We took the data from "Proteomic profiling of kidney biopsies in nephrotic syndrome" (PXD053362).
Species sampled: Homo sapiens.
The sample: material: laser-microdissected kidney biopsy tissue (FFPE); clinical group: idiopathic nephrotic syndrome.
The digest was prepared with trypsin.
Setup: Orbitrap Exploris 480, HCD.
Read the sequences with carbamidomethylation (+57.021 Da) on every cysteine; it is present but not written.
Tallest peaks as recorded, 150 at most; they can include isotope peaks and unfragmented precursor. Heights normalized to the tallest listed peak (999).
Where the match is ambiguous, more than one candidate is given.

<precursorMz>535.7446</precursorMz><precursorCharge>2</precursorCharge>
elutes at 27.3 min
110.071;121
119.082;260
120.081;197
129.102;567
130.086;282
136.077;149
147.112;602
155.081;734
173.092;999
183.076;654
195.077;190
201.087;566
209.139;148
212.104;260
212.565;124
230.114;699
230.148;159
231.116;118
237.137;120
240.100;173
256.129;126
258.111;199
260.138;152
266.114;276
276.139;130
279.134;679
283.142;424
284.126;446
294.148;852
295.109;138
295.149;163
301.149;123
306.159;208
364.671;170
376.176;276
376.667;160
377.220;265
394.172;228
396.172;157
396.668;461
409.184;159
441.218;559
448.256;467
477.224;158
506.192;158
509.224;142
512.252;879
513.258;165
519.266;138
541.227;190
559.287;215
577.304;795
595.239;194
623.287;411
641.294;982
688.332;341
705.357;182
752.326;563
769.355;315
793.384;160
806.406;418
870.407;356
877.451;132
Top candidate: EATQEAFM[+15.9949]K
Est. probability: 0.99
Monoisotopic mass: 1069.4750 Da
Mass error: -0.3 ppm
Share of listed intensity explained: 65%
From protein: Fructose-bisphosphate aldolase B (ALDOB, P05062)
Location: 322-330
Protein's organism: Homo sapiens
Measured neutral mass: 1069.475 Da
Order not shown by the fragments: E1-A2
Assignments: a2 = 173.092 | y5 = 641.294 | y4 = 512.252 | y2 = 294.148 | int TQ = 230.114 | b2-H2O = 183.076 | y1 = 147.112 | y1-H2O = 129.102 | b2 = 201.087 | y6-NH3 = 752.326 | y3 = 441.218 | y4-CH4SO = 448.256 | b3-H2O = 284.126 | int ATQ-H2O = 283.142 | y7-CH4SO = 806.406 | y5-H2O = 623.287 | y7 = 870.407 | y6 = 769.355 | y1-NH3 = 130.086 | y6-H2O^2 = 376.176 | y3-CH4SO = 377.220 | int TQ-H2O = 212.104 | imm(F) = 120.081 | b5-H2O = 541.227 | y6-CH4SO = 705.357 | y4 13C = 513.258 | y2 13C = 295.149 | y6-NH3^2 = 376.667 | y2-CH4SO = 230.148 | int FM[+15.9949] = 295.109 | y2-H2O = 276.139 | int ATQ = 301.149 | int TQ 13C = 231.116